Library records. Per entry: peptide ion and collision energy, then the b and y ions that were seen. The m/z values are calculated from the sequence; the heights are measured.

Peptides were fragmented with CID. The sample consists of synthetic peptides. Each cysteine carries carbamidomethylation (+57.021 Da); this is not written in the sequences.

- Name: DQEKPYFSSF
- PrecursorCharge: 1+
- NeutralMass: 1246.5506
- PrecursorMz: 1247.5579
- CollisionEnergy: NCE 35
n & mass & I & ion \\
1 & 373.14 & 6 & b3 \\
2 & 487.22 & 3 & y4 \\
3 & 501.23 & 2 & b4 \\
4 & 598.28 & 3 & b5 \\
5 & 650.28 & 1 & y5 \\
6 & 747.33 & 100 & y6 \\
7 & 761.35 & 14 & b6 \\
8 & 875.43 & 36 & y7 \\
9 & 908.41 & 37 & b7 \\
10 & 995.45 & 27 & b8 \\
11 & 1004.47 & 15 & y8 \\
12 & 1082.48 & 32 & b9 \\
13 & 1132.53 & 44 & y9 \\
$$$$

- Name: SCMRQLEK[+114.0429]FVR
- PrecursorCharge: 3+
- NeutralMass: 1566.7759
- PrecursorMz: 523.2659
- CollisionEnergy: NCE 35
n & mass & I & ion \\
1 & 175.12 & 3 & y1 \\
2 & 248.07 & 7 & b2 \\
3 & 274.19 & 5 & y2 \\
4 & 332.20 & 8 & y4^2 \\
5 & 388.68 & 3 & b6^2 \\
6 & 396.72 & 2 & y5^2 \\
7 & 421.26 & 17 & y3 \\
8 & 453.26 & 8 & y6^2 \\
9 & 535.21 & 2 & b4 \\
10 & 574.27 & 9 & b8^2 \\
11 & 595.34 & 18 & y8^2 \\
12 & 647.81 & 2 & b9^2 \\
13 & 660.86 & 100 & y9^2 \\
14 & 663.39 & 23 & y4 \\
15 & 697.34 & 5 & b10^2 \\
16 & 740.88 & 4 & y10^2 \\
17 & 776.35 & 6 & b6 \\
18 & 792.44 & 9 & y5 \\
19 & 905.52 & 6 & y6 \\
$$$$

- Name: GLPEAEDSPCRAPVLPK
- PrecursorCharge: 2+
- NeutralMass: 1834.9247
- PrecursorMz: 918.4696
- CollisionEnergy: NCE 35
n & mass & I & ion \\
1 & 357.25 & 7 & y3 \\
2 & 468.25 & 2 & b5 \\
3 & 470.77 & 1 & y8^2 \\
4 & 553.37 & 12 & y5 \\
5 & 562.82 & 7 & y10^2 \\
6 & 597.29 & 3 & b6 \\
7 & 606.77 & 2 & b11^2 \\
8 & 620.33 & 6 & y11^2 \\
9 & 624.41 & 5 & y6 \\
10 & 642.29 & 4 & b12^2 \\
11 & 684.85 & 2 & y12^2 \\
12 & 690.81 & 4 & b13^2 \\
13 & 712.31 & 9 & b7 \\
14 & 720.37 & 13 & y13^2 \\
15 & 740.35 & 15 & b14^2 \\
16 & 780.51 & 5 & y7 \\
17 & 796.89 & 9 & b15^2 \\
18 & 799.35 & 4 & b8 \\
19 & 833.42 & 71 & y15^2 \\
20 & 845.42 & 4 & b16^2 \\
21 & 889.96 & 6 & y16^2 \\
22 & 896.40 & 4 & b9 \\
23 & 1037.59 & 20 & y9 \\
24 & 1056.43 & 3 & b10 \\
25 & 1124.62 & 59 & y10 \\
26 & 1212.53 & 10 & b11 \\
27 & 1239.65 & 11 & y11 \\
28 & 1283.57 & 26 & b12 \\
29 & 1368.69 & 3 & y12 \\
30 & 1439.73 & 4 & y13 \\
31 & 1479.69 & 21 & b14 \\
32 & 1568.77 & 1 & y14 \\
33 & 1592.77 & 100 & b15 \\
34 & 1665.83 & 2 & y15 \\
$$$$

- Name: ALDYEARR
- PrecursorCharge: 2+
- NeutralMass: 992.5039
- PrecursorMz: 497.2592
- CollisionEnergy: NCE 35
n & mass & I & ion \\
1 & 175.12 & 9 & y1 \\
2 & 185.13 & 4 & b2 \\
3 & 266.15 & 1 & y4^2 \\
4 & 300.16 & 5 & b3 \\
5 & 331.22 & 2 & y2 \\
6 & 347.69 & 100 & y5^2 \\
7 & 402.26 & 9 & y3 \\
8 & 405.20 & 12 & y6^2 \\
9 & 461.74 & 5 & y7^2 \\
10 & 463.22 & 1 & b4 \\
11 & 531.30 & 2 & y4 \\
12 & 592.26 & 2 & b5 \\
13 & 694.36 & 1 & y5 \\
14 & 809.39 & 2 & y6 \\
15 & 819.40 & 9 & b7 \\
$$$$

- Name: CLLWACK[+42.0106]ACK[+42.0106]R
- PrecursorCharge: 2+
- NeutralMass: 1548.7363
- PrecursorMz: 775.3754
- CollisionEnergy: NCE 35
n & mass & I & ion \\
1 & 274.12 & 19 & b2 \\
2 & 345.22 & 16 & y2 \\
3 & 373.70 & 4 & y5^2 \\
4 & 387.21 & 60 & b3 \\
5 & 487.73 & 3 & b7^2 \\
6 & 489.24 & 4 & y7^2 \\
7 & 505.26 & 49 & y3 \\
8 & 523.25 & 4 & b8^2 \\
9 & 573.29 & 24 & b4 \\
10 & 576.29 & 42 & y4 \\
11 & 582.28 & 15 & y8^2 \\
12 & 603.27 & 3 & b9^2 \\
13 & 638.82 & 21 & y9^2 \\
14 & 644.32 & 78 & b5 \\
15 & 688.32 & 3 & b10^2 \\
16 & 695.36 & 2 & y10^2 \\
17 & 746.40 & 30 & y5 \\
18 & 804.35 & 9 & b6 \\
19 & 906.43 & 71 & y6 \\
20 & 974.46 & 26 & b7 \\
21 & 977.47 & 100 & y7 \\
22 & 1045.50 & 39 & b8 \\
23 & 1163.54 & 85 & y8 \\
24 & 1205.53 & 14 & b9 \\
25 & 1276.63 & 19 & y9 \\
26 & 1375.63 & 24 & b10 \\
$$$$

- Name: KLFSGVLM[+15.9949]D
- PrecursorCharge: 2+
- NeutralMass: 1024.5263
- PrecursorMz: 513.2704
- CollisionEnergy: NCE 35
n & mass & I & ion \\
1 & 242.19 & 7 & b2 \\
2 & 281.08 & 52 & y2 \\
3 & 373.23 & 8 & b7^2 \\
4 & 389.25 & 35 & b3 \\
5 & 394.16 & 84 & y3 \\
6 & 446.75 & 100 & b8^2 \\
7 & 476.29 & 14 & b4 \\
8 & 493.23 & 5 & y4 \\
9 & 533.31 & 5 & b5 \\
10 & 550.25 & 10 & y5 \\
11 & 632.38 & 87 & b6 \\
12 & 637.29 & 33 & y6 \\
13 & 745.46 & 82 & b7 \\
14 & 784.35 & 13 & y7 \\
15 & 892.50 & 19 & b8 \\
$$$$

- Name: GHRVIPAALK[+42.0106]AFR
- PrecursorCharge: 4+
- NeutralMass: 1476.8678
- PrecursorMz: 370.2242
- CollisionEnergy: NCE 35
n & mass & I & ion \\
1 & 175.12 & 3 & y1 \\
2 & 197.12 & 4 & y3^2 \\
3 & 268.16 & 1 & b8^3 \\
4 & 282.17 & 17 & y4^2 \\
5 & 305.85 & 2 & y8^3 \\
6 & 322.19 & 16 & y2 \\
7 & 338.71 & 18 & y5^2 \\
8 & 362.56 & 100 & b10^3 \\
9 & 386.24 & 12 & b11^3 \\
10 & 393.22 & 69 & y3 \\
11 & 401.74 & 37 & b8^2 \\
12 & 450.26 & 1 & b4 \\
13 & 458.27 & 48 & y8^2 \\
14 & 543.33 & 13 & b10^2 \\
15 & 563.34 & 15 & b5 \\
16 & 564.35 & 4 & y10^2 \\
17 & 578.85 & 3 & b11^2 \\
18 & 802.47 & 2 & b8 \\
$$$$

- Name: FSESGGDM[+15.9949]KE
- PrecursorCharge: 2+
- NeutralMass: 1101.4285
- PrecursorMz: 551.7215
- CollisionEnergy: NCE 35
n & mass & I & ion \\
1 & 235.11 & 42 & b2 \\
2 & 276.16 & 16 & y2 \\
3 & 364.15 & 15 & b3 \\
4 & 423.19 & 42 & y3 \\
5 & 434.67 & 5 & y8^2 \\
6 & 451.18 & 26 & b4 \\
7 & 478.19 & 23 & b9^2 \\
8 & 508.20 & 3 & b5 \\
9 & 538.22 & 10 & y4 \\
10 & 595.24 & 24 & y5 \\
11 & 652.26 & 79 & y6 \\
12 & 680.25 & 23 & b7 \\
13 & 739.29 & 100 & y7 \\
14 & 827.29 & 13 & b8 \\
15 & 868.34 & 77 & y8 \\
16 & 955.37 & 47 & y9 \\
$$$$

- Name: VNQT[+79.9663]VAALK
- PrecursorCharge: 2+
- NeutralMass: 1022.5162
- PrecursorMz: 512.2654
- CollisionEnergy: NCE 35
n & mass & I & ion \\
1 & 147.11 & 2 & y1 \\
2 & 214.12 & 7 & b2 \\
3 & 260.20 & 5 & y2 \\
4 & 331.23 & 15 & y3 \\
5 & 342.18 & 4 & b3 \\
6 & 402.27 & 32 & y4 \\
7 & 405.71 & 5 & y7^2 \\
8 & 462.73 & 100 & y8^2 \\
9 & 501.34 & 10 & y5 \\
10 & 622.26 & 3 & b5 \\
11 & 682.35 & 7 & y6 \\
12 & 693.30 & 3 & b6 \\
13 & 764.33 & 2 & b7 \\
14 & 810.41 & 8 & y7 \\
15 & 877.42 & 9 & b8 \\
16 & 924.46 & 2 & y8 \\
$$$$